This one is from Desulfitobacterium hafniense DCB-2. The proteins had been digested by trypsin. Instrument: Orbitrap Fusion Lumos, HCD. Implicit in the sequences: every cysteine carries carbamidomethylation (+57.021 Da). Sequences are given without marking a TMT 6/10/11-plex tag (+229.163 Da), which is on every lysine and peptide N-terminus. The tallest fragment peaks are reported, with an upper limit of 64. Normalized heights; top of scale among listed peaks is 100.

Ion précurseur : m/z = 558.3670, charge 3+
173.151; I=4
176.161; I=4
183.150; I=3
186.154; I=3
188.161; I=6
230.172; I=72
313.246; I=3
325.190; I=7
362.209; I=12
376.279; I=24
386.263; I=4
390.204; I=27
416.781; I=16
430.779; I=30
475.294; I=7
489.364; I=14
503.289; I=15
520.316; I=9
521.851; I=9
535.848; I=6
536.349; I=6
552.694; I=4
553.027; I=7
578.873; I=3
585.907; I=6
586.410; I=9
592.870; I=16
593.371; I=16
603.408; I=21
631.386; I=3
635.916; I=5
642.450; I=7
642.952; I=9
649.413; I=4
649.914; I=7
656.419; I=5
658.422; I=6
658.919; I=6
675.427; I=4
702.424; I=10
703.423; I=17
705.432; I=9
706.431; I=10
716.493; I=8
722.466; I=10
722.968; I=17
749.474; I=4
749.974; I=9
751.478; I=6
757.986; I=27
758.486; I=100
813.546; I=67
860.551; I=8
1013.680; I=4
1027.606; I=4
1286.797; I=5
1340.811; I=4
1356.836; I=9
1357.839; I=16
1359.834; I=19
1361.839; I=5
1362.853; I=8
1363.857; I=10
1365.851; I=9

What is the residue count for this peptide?
A total of 8 residues.

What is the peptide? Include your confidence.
{"CLKPLNLK": "high"}

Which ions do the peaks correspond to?
whole tag: 230.172
y5: 813.546
b3^2: 430.779
b1: 390.204
y1: 376.279
y3: 603.408
b6^2 13C: 593.371
b6^2: 592.870
b2: 503.289
y2: 489.364
a1: 362.209
y7^2 13C: 642.952
y6^2 13C: 586.410
b3: 860.551
y4: 716.493
a2: 475.294
prec-NH3^3 13C: 553.027
y7^2: 642.450
int(PLN): 325.190
y6^2: 585.907
b5^2 13C: 536.349
b5^2: 535.848
b7^2: 649.413
prec-NH3^3: 552.694

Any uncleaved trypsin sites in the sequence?
No site was missed.

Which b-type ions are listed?
b1, b2, b3, b5, b6 and b7.